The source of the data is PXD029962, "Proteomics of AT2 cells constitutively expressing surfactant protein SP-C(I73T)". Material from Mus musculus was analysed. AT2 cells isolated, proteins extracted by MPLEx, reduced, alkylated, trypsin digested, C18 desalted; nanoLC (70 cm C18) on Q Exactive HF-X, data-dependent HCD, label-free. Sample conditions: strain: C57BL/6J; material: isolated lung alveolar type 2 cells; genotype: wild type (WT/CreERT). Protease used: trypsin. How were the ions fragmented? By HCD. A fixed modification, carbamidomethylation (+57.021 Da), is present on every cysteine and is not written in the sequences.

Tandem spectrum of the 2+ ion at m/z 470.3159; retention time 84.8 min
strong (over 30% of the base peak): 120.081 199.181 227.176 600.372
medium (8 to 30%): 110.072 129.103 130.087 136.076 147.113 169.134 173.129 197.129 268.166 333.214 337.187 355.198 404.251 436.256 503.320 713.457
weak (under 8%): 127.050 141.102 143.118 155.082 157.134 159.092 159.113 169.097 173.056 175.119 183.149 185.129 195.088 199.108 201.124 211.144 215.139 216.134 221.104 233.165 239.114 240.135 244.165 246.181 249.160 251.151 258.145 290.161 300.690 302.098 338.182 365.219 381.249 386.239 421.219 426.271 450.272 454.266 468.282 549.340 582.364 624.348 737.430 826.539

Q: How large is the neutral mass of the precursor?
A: First m/z − 1.00728, then × 2: 938.617 Da.

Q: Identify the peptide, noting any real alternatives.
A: ILLPVASVK
Assignment confidence: 99%

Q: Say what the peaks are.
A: y1-H2O (129.103), y1-NH3 (130.087), y1 (147.113), int PV-CO (169.134), int LP-CO (183.149), int PV (197.129), a2 (199.181), int LP (211.144), b2 (227.176), int VAS-H2O (240.135), y2 (246.181), int VAS (258.145), int PVA (268.166), y6++ (300.690), y3 (333.214), int PVAS (355.198), int LPVA (381.249), y4-H2O (386.239), y4 (404.251), int PVASV (454.266), y5 (503.320), y6-H2O (582.364), y6 (600.372), y7 (713.457), y8 (826.539)

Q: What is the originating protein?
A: Outer dynein arm-docking complex subunit 3 (ODAD3, Q8BSN3), residues 542 to 550.